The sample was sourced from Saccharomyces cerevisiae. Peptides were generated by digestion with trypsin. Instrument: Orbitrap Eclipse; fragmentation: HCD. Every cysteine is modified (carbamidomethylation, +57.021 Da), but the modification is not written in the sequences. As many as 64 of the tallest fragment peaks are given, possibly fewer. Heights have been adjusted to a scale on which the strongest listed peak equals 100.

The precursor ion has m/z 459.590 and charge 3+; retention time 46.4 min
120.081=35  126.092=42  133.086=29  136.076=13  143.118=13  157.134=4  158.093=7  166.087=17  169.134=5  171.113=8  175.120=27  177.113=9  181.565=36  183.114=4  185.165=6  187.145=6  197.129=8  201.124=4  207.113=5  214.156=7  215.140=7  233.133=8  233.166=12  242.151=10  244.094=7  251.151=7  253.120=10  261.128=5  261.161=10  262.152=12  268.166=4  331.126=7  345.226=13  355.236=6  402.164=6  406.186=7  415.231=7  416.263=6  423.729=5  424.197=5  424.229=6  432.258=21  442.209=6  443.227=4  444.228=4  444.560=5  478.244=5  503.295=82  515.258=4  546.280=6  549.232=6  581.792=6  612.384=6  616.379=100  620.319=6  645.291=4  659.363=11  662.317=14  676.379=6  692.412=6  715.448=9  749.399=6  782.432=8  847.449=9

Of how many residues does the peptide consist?
The peptide is 12 residues long.

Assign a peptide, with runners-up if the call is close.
{"IFASNEVIAK[Acetyl]SR": "99%"}

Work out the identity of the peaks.
175.120 = y1 | 262.152 = y2 | 432.258 = y3 | 503.295 = y4 | 616.379 = y5 | 715.448 = y6 | 261.161 = b2 | 662.317 = b6 | 158.093 = y1-NH3 | 415.231 = y3-NH3 | 515.258 = b5-H2O | 645.291 = b6-NH3 | 233.166 = a2 | 214.156 = int. AK[Acetyl]-CO | 242.151 = int. AK[Acetyl] | 244.094 = int. NE | 331.126 = int. SNE | 355.236 = int. IAK[Acetyl] | 402.164 = int. ASNE | 120.081 = immonium F | 126.092 = immonium K(ac)-NH3 | 143.118 = immonium K(ac)

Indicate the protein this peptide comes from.
Large ribosomal subunit protein eL20A (RPL20A, P0CX23), residues 29 to 40.

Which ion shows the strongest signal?
The ion observed at m/z 616.379 is y5. It represents the last 5 residues (IAKSR), charge 1+.